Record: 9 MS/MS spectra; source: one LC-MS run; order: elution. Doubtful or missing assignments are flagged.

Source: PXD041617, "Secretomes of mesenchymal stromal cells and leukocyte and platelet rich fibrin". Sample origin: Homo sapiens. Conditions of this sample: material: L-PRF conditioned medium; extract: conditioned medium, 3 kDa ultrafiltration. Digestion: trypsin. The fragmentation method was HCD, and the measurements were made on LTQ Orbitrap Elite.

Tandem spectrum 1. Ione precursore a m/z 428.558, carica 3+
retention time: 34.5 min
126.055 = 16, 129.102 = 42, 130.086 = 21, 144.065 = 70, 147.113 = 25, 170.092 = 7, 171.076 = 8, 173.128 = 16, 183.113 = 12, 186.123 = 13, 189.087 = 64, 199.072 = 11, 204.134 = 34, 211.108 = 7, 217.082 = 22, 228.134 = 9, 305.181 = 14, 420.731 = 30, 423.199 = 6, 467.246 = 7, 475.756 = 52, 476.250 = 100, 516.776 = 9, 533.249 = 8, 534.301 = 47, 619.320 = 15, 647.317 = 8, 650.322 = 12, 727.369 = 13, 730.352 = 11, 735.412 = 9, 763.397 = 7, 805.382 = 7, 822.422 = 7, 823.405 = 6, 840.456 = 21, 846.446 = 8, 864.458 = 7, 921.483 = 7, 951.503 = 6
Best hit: DTVQIH[Carbamidomethyl]DITGK [moderate, 70%] / DTVQIHD[Carbamidomethyl]ITGK [very low, 5%]
The doubt is over which residue is modified.
Neutral mass: 1282.652 Da
Peaks accounted for (best match):
147.11 → y(1)
204.13 → y(2)
305.18 → y(3)
727.37 → y(6)
840.46 → y(7)
420.73 → y(7)++
534.30 → y(9)++
217.08 → b(2)
129.10 → y(1)-H2O
130.09 → y(1)-NH3
186.12 → y(2)-H2O
475.76 → y(8)-H2O++
476.25 → y(8)-NH3++
199.07 → b(2)-H2O
189.09 → a(2)
228.13 → internal VQ
423.20 → internal IH[Carbamidomethyl]D

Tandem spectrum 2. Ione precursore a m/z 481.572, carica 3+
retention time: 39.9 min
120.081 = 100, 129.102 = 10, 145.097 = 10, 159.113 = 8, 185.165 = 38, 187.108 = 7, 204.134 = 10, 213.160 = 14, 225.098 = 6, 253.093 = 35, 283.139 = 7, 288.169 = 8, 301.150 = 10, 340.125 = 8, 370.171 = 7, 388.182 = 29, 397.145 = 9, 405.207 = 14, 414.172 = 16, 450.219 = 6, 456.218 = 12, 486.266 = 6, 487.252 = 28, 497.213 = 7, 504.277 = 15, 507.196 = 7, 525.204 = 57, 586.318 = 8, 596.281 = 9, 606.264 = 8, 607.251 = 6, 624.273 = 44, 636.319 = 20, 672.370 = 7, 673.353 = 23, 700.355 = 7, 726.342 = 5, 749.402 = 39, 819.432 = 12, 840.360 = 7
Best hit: DHSGQVFS[Dehydrated]VVSNGK [high, 85%]
Modified residues: dehydration on S8; Share of listed intensity explained: 68%; Protein match: Thrombospondin-1 (THBS1, P07996); Neutral mass: 1441.694 Da
Peaks accounted for:
204.13 → y(2)
405.21 → y(4)
504.28 → y(5)
672.37 → y(7)
819.43 → y(8)
253.09 → b(2)
340.13 → b(3)
397.15 → b(4)
525.20 → b(5)
624.27 → b(6)
840.36 → b(8)
129.10 → y(1)-H2O
187.11 → y(2)-NH3
301.15 → y(3)-NH3
388.18 → y(4)-NH3
486.27 → y(5)-H2O
487.25 → y(5)-NH3
586.32 → y(6)-NH3
507.20 → b(5)-H2O
606.26 → b(6)-H2O
607.25 → b(6)-NH3
225.10 → a(2)
497.21 → a(5)
596.28 → a(6)
120.08 → imm F

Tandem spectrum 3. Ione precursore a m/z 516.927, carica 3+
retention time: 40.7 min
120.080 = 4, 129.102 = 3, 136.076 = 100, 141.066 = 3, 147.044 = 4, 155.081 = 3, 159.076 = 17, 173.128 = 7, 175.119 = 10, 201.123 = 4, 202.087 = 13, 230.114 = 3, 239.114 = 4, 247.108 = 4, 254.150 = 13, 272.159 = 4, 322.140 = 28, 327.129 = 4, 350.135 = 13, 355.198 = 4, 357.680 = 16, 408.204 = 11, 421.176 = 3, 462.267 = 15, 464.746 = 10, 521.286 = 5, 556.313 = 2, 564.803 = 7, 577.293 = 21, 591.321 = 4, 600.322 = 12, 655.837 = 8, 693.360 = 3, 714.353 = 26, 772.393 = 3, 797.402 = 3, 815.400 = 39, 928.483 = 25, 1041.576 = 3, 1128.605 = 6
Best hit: YE[Carbamidomethyl]ASILTHDSSIR [moderate, 70%] / [Carbamidomethyl]-YEASILTHDSSIR [very low, 15%]
The doubt is over which residue is modified.
Protein match: Fibrinogen gamma chain (FGG, P02679); Neutral mass: 1547.759 Da
Peaks accounted for (best match):
175.12 → y(1)
462.27 → y(4)
577.29 → y(5)
714.35 → y(6)
357.68 → y(6)++
815.40 → y(7)
408.20 → y(7)++
928.48 → y(8)
464.75 → y(8)++
1041.58 → y(9)
521.29 → y(9)++
1128.61 → y(10)
564.80 → y(10)++
600.32 → y(11)++
693.36 → y(12)++
350.14 → b(2)
421.18 → b(3)
591.32 → y(11)-H2O++
322.14 → a(2)
141.07 → internal AS-H2O
159.08 → internal AS
173.13 → internal SI-CO
201.12 → internal SI
239.11 → internal TH
254.15 → internal ASI-H2O
272.16 → internal ASI
136.08 → imm Y

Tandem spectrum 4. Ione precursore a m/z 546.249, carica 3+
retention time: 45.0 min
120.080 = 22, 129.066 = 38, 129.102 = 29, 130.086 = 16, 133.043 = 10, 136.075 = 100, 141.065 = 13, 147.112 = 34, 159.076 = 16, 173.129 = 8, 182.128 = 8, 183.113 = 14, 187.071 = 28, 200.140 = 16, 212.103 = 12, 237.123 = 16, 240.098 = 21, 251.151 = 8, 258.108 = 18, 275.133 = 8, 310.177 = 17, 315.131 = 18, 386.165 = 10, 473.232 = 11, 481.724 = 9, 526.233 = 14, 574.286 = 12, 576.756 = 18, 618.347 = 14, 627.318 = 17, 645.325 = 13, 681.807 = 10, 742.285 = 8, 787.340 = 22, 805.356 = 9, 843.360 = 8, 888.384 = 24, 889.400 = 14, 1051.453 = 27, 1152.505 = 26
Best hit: no reliable match
Neutral mass: 1635.725 Da

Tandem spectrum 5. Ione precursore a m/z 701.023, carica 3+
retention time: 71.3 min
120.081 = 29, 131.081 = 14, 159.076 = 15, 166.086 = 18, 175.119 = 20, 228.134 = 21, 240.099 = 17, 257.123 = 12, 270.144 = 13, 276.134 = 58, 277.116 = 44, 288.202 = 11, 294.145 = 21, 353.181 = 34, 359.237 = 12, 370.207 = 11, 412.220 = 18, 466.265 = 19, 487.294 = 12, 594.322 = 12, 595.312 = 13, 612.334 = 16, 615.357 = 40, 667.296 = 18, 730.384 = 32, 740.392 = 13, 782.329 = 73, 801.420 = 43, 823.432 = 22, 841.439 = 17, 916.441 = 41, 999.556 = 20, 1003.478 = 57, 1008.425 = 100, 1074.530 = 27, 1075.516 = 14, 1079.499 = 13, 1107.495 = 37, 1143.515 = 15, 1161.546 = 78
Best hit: QQLLEQTVSASDADQQALR [very high, 99%]
Modified residues: none; Share of listed intensity explained: 51%; Protein match: Inter-alpha-trypsin inhibitor heavy chain H4 (ITIH4, Q14624); Neutral mass: 2100.047 Da; Termini: one end was not made by the enzyme
Peaks accounted for:
175.12 → y(1)
288.20 → y(2)
359.24 → y(3)
487.29 → y(4)
615.36 → y(5)
730.38 → y(6)
801.42 → y(7)
916.44 → y(8)
1003.48 → y(9)
1161.55 → y(11)
257.12 → b(2)
370.21 → b(3)
612.33 → b(5)
740.39 → b(6)
841.44 → b(7)
240.10 → b(2)-NH3
353.18 → b(3)-NH3
466.27 → b(4)-NH3
594.32 → b(5)-H2O
595.31 → b(5)-NH3
823.43 → b(7)-H2O
131.08 → internal SA-CO
159.08 → internal SA

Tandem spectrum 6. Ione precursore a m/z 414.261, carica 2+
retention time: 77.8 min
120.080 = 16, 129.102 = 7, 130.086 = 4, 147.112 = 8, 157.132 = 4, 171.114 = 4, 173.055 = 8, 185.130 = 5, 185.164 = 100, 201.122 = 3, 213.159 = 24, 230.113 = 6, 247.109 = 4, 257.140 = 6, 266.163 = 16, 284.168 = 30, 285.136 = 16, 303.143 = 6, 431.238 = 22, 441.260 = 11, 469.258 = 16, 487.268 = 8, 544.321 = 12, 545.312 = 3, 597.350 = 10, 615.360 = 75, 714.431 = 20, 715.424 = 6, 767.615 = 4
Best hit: LVAIFHK [very high, 99%]
Modified residues: none; Share of listed intensity explained: 83%; Protein match: Protein S100-A6 (S100A6, P06703); Neutral mass: 826.507 Da; Termini: one end was not made by the enzyme
Peaks accounted for:
147.11 → y(1)
284.17 → y(2)
431.24 → y(3)
544.32 → y(4)
615.36 → y(5)
714.43 → y(6)
213.16 → b(2)
129.10 → y(1)-H2O
130.09 → y(1)-NH3
266.16 → y(2)-H2O
185.16 → a(2)
171.11 → internal VA
257.14 → internal FH-CO
285.14 → internal FH
469.26 → internal AIFH
120.08 → imm F

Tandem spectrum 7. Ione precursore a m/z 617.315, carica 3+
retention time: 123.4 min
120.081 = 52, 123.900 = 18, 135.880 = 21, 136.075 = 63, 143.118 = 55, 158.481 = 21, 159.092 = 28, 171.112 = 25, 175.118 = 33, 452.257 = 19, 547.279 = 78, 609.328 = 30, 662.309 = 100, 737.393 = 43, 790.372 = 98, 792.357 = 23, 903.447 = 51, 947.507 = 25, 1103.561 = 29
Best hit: GIQDGYLSLLQDSGEVR [high, 90%]
Modified residues: none; Share of listed intensity explained: 65%; Protein match: Eukaryotic translation initiation factor 5A-1 (EIF5A, P63241); Neutral mass: 1848.923 Da; Termini: one end was not made by the enzyme
Peaks accounted for:
175.12 → y(1)
547.28 → y(5)
662.31 → y(6)
790.37 → y(7)
903.45 → y(8)
1103.56 → y(10)
171.11 → b(2)
143.12 → a(2)
136.08 → imm Y

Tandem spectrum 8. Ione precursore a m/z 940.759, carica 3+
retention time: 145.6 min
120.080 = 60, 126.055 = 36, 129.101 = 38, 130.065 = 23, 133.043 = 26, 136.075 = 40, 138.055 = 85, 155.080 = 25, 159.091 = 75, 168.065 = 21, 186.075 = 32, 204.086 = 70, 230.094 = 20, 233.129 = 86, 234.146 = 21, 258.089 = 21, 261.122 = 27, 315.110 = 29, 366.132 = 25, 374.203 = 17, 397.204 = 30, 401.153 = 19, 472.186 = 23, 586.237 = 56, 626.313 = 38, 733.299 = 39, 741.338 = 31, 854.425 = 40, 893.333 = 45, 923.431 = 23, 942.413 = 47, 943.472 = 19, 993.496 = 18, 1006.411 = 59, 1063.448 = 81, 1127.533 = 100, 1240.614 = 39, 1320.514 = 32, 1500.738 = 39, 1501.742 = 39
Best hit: [Carbamyl]-GYHANFC[Carbamidomethyl]LGPC[Carbamidomethyl]PYIWSLDTQYSK [moderate, 80%]
Neutral mass: 2819.255 Da
Peaks accounted for:
234.15 → y(2)
397.20 → y(3)
626.31 → y(5)
741.34 → y(6)
854.43 → y(7)
1127.53 → y(9)
1240.61 → y(10)
1500.74 → y(12)
401.15 → b(3)
472.19 → b(4)
586.24 → b(5)
733.30 → b(6)
893.33 → b(7)
1006.41 → b(8)
1063.45 → b(9)
1320.51 → b(11)
129.10 → y(1)-H2O
923.43 → y(8)-H2O
155.08 → internal GP
230.09 → internal PC[Carbamidomethyl]-CO
233.13 → internal PY-CO
258.09 → internal PC[Carbamidomethyl]
261.12 → internal PY
315.11 → internal GPC[Carbamidomethyl]
374.20 → internal PYI
120.08 → imm F
133.04 → imm C(cam)
136.08 → imm Y
159.09 → imm W
1501.74 → y(12) isotope

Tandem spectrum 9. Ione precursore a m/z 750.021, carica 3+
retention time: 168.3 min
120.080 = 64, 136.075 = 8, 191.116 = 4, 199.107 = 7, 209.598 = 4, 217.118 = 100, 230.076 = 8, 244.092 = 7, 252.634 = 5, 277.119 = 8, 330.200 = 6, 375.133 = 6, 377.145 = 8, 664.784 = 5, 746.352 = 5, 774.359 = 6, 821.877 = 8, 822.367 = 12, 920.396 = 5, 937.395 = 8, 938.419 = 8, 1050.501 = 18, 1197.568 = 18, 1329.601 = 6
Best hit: NDFFLHYIFMENAFELPT [high, 90%]
Modified residues: none; Share of listed intensity explained: 83%; Protein match: Apolipoprotein B-100 (APOB, P04114); Neutral mass: 2247.041 Da; Termini: one end was not made by the enzyme
Peaks accounted for:
217.12 → y(2)
330.20 → y(3)
230.08 → b(2)
377.15 → b(3)
774.36 → b(6)
1050.50 → b(8)
1197.57 → b(9)
821.88 → b(13)++
199.11 → y(2)-H2O
920.40 → b(7)-NH3
244.09 → internal EN
277.12 → internal FE
375.13 → internal MEN
120.08 → imm F
136.08 → imm Y